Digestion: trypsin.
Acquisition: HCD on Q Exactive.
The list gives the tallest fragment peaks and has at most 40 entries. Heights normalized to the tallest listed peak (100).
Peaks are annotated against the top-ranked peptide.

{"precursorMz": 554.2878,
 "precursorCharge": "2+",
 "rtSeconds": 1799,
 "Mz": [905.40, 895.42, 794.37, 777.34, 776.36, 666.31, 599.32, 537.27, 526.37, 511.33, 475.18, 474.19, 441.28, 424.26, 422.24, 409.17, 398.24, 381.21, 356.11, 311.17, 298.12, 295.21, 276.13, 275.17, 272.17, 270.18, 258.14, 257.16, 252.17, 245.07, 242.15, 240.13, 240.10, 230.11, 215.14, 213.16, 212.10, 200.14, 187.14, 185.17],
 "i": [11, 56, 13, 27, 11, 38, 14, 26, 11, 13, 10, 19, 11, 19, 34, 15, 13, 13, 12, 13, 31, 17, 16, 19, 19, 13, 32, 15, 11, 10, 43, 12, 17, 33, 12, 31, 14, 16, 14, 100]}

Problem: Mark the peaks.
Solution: y2 275.17; y3 422.24; y4 537.27; y5 666.31; y6 794.37; y7 895.42; b2 213.16; y2-H2O 257.16; y2-NH3 258.14; y6-H2O 776.36; y6-NH3 777.34; b4-H2O 424.26; a2 185.17; internal-LT-CO 187.14; internal-TQ-H2O 212.10; internal-LT 215.14; internal-TQ 230.11; internal-ED 245.07; internal-FQ 276.13; internal-TQED 474.19

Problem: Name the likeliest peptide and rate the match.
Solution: VLTQEDFQK [99%]

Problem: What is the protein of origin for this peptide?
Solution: Protein SDA1 homolog (SDAD1, Q9NVU7), residues 550 to 558.

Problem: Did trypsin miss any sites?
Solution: No missed sites.

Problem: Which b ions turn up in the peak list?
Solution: b2.